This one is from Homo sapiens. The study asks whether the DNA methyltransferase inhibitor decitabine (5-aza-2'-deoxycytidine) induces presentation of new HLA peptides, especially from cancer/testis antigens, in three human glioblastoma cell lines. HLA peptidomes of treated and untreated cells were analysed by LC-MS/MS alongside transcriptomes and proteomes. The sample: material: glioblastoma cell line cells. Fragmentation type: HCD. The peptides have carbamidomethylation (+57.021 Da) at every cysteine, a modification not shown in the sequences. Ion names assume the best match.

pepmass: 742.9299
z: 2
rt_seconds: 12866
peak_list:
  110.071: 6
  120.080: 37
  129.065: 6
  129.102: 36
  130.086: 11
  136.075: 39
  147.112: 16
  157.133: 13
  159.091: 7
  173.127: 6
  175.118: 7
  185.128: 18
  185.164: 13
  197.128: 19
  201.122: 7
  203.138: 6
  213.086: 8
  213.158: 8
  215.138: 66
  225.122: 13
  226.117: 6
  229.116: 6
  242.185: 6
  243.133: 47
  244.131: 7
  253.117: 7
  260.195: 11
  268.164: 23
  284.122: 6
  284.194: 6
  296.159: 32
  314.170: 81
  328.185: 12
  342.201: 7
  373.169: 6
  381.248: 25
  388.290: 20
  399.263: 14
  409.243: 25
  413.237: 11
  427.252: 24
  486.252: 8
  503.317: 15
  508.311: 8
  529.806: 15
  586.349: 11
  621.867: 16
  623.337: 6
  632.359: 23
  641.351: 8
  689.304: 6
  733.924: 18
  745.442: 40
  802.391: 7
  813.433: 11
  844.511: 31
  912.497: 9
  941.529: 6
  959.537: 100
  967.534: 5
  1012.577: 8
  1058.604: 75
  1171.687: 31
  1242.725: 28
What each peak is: y(1)-H2O at 129.10 | y(1)-NH3 at 130.09 | y(1) at 147.11 | int LA-CO at 157.13 | int LA at 185.13 | int LV-CO at 185.16 | int LV at 213.16 | a(2) at 215.14 | b(2)-H2O at 225.12 | y(2)-H2O at 242.19 | b(2) at 243.13 | y(2) at 260.20 | int ALV at 284.19 | b(3)-H2O at 296.16 | b(3) at 314.17 | int LVD at 328.19 | int VLE at 342.20 | int EDK at 373.17 | y(3) at 388.29 | b(4)-H2O at 409.24 | b(4) at 427.25 | int LEDK at 486.25 | y(4) at 503.32 | b(5)-H2O at 508.31 | y(9)++ at 529.81 | y(10)++ at 586.35 | y(11)++ at 621.87 | b(6)-H2O at 623.34 | y(5) at 632.36 | b(6) at 641.35 | prec-H2O++ at 733.92 | y(6) at 745.44 | y(7) at 844.51 | y(8)-H2O at 941.53 | y(8) at 959.54 | y(9) at 1058.60 | y(10) at 1171.69 | y(11) at 1242.73
Top candidate: ELALVDVLEDKLK
Estimated confidence: tentative, 50%
Other possibilities: ELALVDVIEDKLK [tentative, 50%]
Neutral mass: 1483.845 Da